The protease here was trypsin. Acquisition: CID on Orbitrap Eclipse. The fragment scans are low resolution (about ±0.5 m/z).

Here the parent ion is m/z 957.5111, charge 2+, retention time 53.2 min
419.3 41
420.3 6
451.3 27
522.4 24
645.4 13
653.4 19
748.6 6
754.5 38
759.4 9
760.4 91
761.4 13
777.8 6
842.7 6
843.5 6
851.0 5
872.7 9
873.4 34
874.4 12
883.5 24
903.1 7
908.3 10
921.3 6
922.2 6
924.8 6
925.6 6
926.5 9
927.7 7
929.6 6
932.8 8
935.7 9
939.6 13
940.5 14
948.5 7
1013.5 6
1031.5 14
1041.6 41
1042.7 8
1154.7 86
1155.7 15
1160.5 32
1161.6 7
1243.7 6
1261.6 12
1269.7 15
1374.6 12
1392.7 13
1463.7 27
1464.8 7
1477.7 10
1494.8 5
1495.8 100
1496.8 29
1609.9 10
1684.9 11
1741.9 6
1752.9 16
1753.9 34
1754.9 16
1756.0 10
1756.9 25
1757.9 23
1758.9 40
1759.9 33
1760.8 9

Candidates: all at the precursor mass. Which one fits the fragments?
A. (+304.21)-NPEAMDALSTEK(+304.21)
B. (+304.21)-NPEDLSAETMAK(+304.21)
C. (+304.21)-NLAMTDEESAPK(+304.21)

The answer is B. b and y ions matched: 7 for A, 19 for B and 5 for C.

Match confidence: 99%
Labelled peaks: 1495.8 (y11) | 760.4 (b4) | 1154.7 (y8) | 419.3 (b1) | 1041.6 (y7) | 754.5 (y4) | 873.4 (b5) | 1160.5 (b8) | 1496.8 (y11 isotope) | 1463.7 (b11) | 451.3 (y1) | 883.5 (y5) | 522.4 (y2) | 653.4 (y3) | 1269.7 (y9) | 1155.7 (y8 isotope) | 1031.5 (b7) | 761.4 (b4 isotope) | 645.4 (b3) | 1392.7 (b10) | 874.4 (b5 isotope) | 1261.6 (b9) | 1374.6 (b10-H2O) | 1477.7 (y11-H2O) | 1042.7 (y7 isotope) | 948.5 (precursor-H2O++) | 1464.8 (b11 isotope) | 1161.6 (b8 isotope) | 1243.7 (b9-H2O) | 420.3 (b1 isotope) | 748.6 (y11++) | 1013.5 (b7-H2O)